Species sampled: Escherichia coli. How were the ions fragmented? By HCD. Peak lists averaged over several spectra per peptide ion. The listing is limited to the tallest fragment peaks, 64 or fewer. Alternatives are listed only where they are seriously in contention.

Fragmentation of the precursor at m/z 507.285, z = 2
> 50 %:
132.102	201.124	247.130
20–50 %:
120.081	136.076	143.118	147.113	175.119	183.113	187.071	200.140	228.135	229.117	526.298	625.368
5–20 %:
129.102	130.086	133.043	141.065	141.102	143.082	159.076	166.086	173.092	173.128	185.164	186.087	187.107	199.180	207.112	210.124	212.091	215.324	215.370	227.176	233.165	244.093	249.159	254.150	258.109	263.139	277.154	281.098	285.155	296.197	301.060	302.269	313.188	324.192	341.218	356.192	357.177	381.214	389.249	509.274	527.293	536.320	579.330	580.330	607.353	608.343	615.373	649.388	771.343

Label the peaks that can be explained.
- 132.102: y1
- 200.140: a2
- 210.124: b2-H2O
- 228.135: b2
- 229.117: y2-H2O
- 247.130: y2
- 258.109: internal-AAD
- 285.155: internal-GQV
- 324.192: b3-NH3
- 341.218: b3
- 356.192: internal-GQVA
- 357.177: internal-VAAD
- 381.214: b4-NH3
- 509.274: b5-NH3
- 526.298: b5
- 527.293: b5 iso1
- 607.353: b6-H2O
- 608.343: b6-NH3
- 625.368: b6

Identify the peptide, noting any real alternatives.
QVIGQVAADL
Probability correct: 0.99
Other possibilities: nothing close

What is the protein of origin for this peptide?
Large ribosomal subunit protein uL6 (rplF, P0AG55), residues 139 to 148.

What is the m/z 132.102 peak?
m/z 132.102 represents y1, namely the last residue (L), charge 1+.